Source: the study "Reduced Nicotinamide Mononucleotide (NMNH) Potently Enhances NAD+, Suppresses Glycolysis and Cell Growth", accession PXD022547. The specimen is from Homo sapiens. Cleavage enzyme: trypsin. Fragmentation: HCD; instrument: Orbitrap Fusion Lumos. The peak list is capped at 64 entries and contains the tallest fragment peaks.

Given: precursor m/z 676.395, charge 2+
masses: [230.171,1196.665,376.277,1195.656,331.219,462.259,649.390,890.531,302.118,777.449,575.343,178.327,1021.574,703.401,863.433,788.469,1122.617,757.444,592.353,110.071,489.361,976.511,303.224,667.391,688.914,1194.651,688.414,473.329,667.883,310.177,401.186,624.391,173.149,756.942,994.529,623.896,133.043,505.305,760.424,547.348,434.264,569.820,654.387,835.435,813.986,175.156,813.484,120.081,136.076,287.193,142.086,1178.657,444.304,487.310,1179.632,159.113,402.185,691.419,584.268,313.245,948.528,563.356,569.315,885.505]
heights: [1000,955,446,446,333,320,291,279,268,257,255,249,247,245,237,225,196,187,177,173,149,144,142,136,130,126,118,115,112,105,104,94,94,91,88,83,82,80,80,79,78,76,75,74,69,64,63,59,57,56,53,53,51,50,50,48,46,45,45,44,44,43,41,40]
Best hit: [TMT6plex]-TMLQC[Carbamidomethyl]LK[TMT6plex]
Est. probability: 0.99
Modifications: a TMT 6/10/11-plex tag on the N-terminus, carbamidomethylation on C5 and a TMT 6/10/11-plex tag on K7; Elemental formula: C53[13C]8H108N12[15N]2O15S2; Matched intensity: 49%; Backbone bonds with an ion: 6 of 6; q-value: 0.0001; Protein: Golgi apparatus protein 1 (GLG1, Q92896); Protein's organism: Homo sapiens; Neutral mass: 1350.775 Da
Peaks accounted for:
C(cam) immonium	133.043
intact tag	230.171
a1+	303.224
b1+	331.219
y1+	376.277
a2+	434.264
b2+	462.259
y2+	489.361
a3+	547.348
b3+	575.343
y3+	649.390
p-H2O++	667.391
p-NH3++	667.883
b4+	703.401
y4-NH3+	760.424
y4+	777.449
a5+	835.435
b5+	863.433
y5+	890.531
b6+	976.511
y6+	1021.574